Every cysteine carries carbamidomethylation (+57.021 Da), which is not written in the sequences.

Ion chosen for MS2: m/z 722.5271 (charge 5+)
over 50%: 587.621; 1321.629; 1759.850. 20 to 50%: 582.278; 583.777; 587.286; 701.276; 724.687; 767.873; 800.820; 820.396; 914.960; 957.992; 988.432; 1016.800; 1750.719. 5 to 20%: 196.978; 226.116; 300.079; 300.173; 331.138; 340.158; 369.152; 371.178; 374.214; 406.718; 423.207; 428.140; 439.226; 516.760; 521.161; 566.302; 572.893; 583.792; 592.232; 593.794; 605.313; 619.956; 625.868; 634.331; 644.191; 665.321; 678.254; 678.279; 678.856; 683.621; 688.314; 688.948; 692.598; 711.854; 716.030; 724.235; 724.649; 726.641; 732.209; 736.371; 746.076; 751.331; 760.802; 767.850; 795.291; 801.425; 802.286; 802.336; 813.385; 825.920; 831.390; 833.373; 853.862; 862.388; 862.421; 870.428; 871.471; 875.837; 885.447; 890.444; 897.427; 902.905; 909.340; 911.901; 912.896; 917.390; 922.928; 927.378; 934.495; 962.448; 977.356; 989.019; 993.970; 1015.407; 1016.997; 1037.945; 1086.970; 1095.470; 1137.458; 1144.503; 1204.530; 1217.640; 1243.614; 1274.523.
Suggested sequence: WPYDYSNPNHDVDFVPQNVPM(+15.99)KEGEEVLHH
Match confidence: 90%
Chemical formula: C162H226N42O51S
Calculated mass: 3607.6103 Da
Precursor mass error: -3.1 ppm
Share of listed intensity explained: 23%
Cleavages seen: 9 of 29
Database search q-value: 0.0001
Observed mass: 3607.599 Da
Peak labels:
| m/z | ion |
|---|---|
| 587.286 | y15^3+ |
| 634.331 | y5 |
| 767.873 | y13^2+ |
| 802.336 | b13^2+ |
| 820.396 | y7 |
| 902.905 | parent^4+ |
| 909.340 | b7-NH3 |
| 1037.945 | b17^2+ |
| 1137.458 | b9 |
| 1144.503 | b19^2+ |
| 1274.523 | b10 |
| 1321.629 | y11 |
| 1750.719 | b14 |
| 1759.850 | y15 |

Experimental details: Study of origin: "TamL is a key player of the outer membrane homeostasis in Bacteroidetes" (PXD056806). The material is from Flavobacterium johnsoniae. Conditions of this sample: medium: CYE medium. The proteins were cleaved with trypsin. The measurements were made on timsTOF Pro.